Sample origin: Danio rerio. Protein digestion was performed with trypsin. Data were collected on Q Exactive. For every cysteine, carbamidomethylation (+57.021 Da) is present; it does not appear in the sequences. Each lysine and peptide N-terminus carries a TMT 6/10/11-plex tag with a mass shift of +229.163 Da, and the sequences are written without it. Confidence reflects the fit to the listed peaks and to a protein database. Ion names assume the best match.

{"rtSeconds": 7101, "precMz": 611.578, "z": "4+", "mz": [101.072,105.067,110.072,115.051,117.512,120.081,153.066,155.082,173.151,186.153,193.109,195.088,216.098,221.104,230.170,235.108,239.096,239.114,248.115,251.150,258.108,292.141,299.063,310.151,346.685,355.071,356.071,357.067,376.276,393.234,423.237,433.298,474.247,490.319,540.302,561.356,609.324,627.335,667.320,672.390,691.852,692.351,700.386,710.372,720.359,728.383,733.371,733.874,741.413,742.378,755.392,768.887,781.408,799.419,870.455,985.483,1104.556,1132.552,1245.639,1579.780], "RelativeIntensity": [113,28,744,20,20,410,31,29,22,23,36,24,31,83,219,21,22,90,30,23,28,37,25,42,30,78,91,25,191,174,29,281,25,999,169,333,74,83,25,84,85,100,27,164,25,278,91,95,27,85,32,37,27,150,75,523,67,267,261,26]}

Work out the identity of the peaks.
376.276 y1 +K; 433.298 y2 +G; 490.319 y3 +G; 561.356 y4 +A; 393.234 b1 +Y; 540.302 b2 +F; 627.335 b3 +S; 728.383 b4 +T; 799.419 b5 +A; 870.455 b6 +A; 985.483 b7 +D; 1132.552 b8 +F; 1245.639 b9 +I; 691.852 b10 2+ +H; 742.378 b11 2+ +T; 672.390 y5-NH3; 609.324 b3-H2O; 710.372 b4-H2O; 781.408 b5-H2O; 733.371 b11-H2O 2+; 768.887 b12-H2O 2+; 700.386 a4; 1104.556 a8; 115.051 int(GG); 216.098 int(SQ); 221.104 int(HT-H2O); 235.108 int(FS); 239.114 int(HT); 251.150 int(IH); 258.108 int(AAD); 292.141 int(HTA-H2O); 310.151 int(HTA); 423.237 int(IHTA); 101.072 imm Q; 110.072 imm H; 120.081 imm F; 230.170 intact tag; 692.351 b10 2+ isotope; 733.874 b11-H2O 2+ isotope

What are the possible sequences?
YFSTAADFIHTALSQAGGK 0.99

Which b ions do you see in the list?
b1, b2, b3, b4, b5, b6, b7, b8, b9, b10 and b11.

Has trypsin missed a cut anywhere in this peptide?
There are none.